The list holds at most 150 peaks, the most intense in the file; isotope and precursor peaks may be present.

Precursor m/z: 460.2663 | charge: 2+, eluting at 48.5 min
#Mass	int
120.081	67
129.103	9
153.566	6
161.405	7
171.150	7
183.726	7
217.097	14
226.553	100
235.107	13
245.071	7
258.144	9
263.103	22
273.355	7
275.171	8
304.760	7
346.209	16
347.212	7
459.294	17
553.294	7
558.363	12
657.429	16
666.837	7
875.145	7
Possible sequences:
- FDVVLAQK | secure
Modified residues: none
Molecular formula: C43H70N10O12
Precursor mass error: +0.6 ppm
Bond coverage: 4 of 7
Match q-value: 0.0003
Protein's organism: Fervidobacterium gondwanense
Order not fixed by the main ion series: F1-D2, V4-L5, Q7-K8
Fragment annotation:
y2: 275.171
y3: 346.209
y5: 558.363
y6: 657.429
b2: 263.103
y1-H2O: 129.103
y2-NH3: 258.144
a2: 235.107
imm. F: 120.081
y3 13C: 347.212

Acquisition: Biological source: Fervidobacterium gondwanense DSM 13020. Recorded for this sample: strain: DSM 13020; genome: CP126501. Cleavage enzyme: trypsin. Instrument | Orbitrap Exploris 480.